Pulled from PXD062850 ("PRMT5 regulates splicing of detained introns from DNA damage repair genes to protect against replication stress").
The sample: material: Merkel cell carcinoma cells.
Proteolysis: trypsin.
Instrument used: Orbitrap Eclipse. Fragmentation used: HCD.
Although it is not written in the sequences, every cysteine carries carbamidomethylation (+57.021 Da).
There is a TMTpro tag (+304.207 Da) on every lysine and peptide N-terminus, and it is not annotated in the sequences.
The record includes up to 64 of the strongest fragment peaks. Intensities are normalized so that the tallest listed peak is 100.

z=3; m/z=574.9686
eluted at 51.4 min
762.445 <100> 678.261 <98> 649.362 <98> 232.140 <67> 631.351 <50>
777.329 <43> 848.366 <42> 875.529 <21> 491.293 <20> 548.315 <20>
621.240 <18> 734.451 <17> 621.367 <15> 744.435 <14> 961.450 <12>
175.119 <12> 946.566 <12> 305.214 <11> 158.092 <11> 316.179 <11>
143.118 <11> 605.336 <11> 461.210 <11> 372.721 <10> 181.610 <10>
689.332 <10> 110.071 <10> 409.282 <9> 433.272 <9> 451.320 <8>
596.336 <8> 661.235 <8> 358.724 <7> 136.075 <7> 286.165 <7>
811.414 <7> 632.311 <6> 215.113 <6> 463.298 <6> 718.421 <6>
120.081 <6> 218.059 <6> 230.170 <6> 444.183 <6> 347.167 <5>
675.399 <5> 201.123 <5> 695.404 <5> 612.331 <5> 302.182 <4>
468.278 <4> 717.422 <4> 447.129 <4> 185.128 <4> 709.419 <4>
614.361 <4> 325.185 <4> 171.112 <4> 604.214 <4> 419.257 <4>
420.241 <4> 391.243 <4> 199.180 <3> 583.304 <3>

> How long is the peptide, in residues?
The peptide has 13 residues.

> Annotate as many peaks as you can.
175.119,y1
232.140,y2
347.167,y3
461.210,y4
621.240,y5
678.261,y6
777.329,y7
848.366,y8
961.450,y9
491.293,b1
548.315,b2
649.362,b3
762.445,b4
875.529,b5
946.566,b6
158.092,y1-NH3
215.113,y2-NH3
444.183,y4-NH3
604.214,y5-NH3
661.235,y6-NH3
631.351,b3-H2O
744.435,b4-H2O
463.298,a1
621.367,a3
734.451,a4
143.118,internal AV-CO
171.112,internal AV
185.128,internal LA
218.059,internal GC
447.129,internal GCND
305.214,cleaved tag

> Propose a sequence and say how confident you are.
WGTLLAVGCNDGR (0.99)

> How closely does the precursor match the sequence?
Computed m/z 574.9687, giving -0.2 ppm error.

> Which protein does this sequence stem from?
Retinoblastoma-binding protein 5 (RBBP5, Q15291), residues 35 to 47.